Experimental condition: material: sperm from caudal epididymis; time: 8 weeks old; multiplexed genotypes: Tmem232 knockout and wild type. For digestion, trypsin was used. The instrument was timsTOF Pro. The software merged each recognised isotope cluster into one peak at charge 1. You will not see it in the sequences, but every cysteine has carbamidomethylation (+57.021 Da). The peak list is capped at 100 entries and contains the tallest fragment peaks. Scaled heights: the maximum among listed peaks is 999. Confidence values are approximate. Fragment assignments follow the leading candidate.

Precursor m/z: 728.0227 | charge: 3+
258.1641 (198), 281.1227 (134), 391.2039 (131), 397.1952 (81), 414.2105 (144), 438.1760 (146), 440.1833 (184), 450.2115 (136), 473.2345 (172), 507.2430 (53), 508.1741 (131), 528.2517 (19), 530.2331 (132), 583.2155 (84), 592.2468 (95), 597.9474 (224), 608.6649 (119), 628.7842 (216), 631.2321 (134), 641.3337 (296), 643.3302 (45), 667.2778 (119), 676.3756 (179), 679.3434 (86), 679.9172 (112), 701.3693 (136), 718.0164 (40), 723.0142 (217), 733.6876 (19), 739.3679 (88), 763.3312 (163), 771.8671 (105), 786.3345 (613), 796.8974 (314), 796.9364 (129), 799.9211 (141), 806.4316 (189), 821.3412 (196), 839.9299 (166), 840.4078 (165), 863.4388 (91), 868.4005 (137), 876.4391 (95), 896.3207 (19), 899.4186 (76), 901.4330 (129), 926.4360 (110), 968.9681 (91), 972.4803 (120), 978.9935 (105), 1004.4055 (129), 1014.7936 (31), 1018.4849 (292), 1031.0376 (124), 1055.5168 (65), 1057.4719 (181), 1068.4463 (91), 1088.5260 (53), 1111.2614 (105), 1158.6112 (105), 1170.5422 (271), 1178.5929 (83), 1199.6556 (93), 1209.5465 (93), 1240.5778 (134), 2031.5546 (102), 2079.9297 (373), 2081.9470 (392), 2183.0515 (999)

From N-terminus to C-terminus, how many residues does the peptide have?
Its length is 18 residues.

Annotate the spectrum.
y5 = 592.25, y7 +GH = 786.33, y8 +I = 899.42, y8^2+ = 450.21, y11^2+ +EDL = 628.78, b3 +LNY = 391.20, b5 +IH = 641.33, b6^2+ +W = 414.21, b8 +VE = 1055.52, b9 +D = 1170.54, b17^2+ = 1018.48, y16-H2O^2+ = 968.97, internal NYIH = 528.25

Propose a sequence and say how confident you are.
LNYIHWVEDLIGHQDSDK, 98%

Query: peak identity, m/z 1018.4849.
The ion at m/z 1018.4849 is b17^2+, corresponding to the first 17 residues (LNYIHWVEDLIGHQDSD), charge 2+.